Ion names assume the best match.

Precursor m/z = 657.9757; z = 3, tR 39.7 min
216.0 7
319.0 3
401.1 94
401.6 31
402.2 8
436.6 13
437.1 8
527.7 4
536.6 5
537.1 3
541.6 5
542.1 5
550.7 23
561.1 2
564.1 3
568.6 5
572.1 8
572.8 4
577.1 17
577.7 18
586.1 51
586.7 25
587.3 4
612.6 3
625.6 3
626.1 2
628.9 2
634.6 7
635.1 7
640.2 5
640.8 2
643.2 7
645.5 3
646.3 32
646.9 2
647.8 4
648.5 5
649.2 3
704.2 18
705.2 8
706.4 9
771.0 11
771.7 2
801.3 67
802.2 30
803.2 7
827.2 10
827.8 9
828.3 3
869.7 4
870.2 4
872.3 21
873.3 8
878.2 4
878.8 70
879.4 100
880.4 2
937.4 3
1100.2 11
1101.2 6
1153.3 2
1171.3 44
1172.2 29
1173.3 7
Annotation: 216.0: b_2 | 319.0: b_3 | 401.1: y_7^2 | 436.6: y_8^2 | 541.6: b_9-18^2 | 550.7: b_9^2 | 561.1: b_5 | 577.1: b_10-18^2 | 586.1: b_10^2 | 634.6: b_11^2 | 704.2: y_6 | 705.2: y_6 M+1 | 706.4: y_12^2 | 771.0: y_13^2 | 801.3: y_7 | 802.2: y_7 M+1 | 827.2: y_14^2 | 872.3: y_8 | 873.3: y_8 M+1 | 879.4: y_15^2 | 1100.2: b_9 | 1101.2: b_9 M+1 | 1153.3: b_10-18 | 1171.3: b_10 | 1172.2: b_10 M+1
Suggested sequence: SQCLEDHTWAPPFPICK [near certain]
Mods: none
Calculated monoisotopic mass: 1970.9019 Da
Error: +1.7 ppm
Intensity explained: 65%
Bond coverage: 7 of 16
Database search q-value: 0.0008
Protein: C4b-binding protein beta chain (C4BPB, P20851)
Species: Homo sapiens
Precursor neutral mass: 1970.905 Da

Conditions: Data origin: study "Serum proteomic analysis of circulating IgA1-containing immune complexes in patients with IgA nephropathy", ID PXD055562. Sample source (organism): Homo sapiens. The study asks which serum proteins travel with IgA1 in circulating immune complexes in IgA nephropathy. Serum IgA1 from patients and healthy controls was purified and separated by size exclusion chromatography into three molecular forms: immune complexes, polymeric IgA1 and monomeric IgA1. Each form was proteolytically digested and its proteome profiled by LC-MS. Digest: trypsin. The instrument was LTQ Orbitrap Velos. Fragment m/z values are accurate only to about 0.5.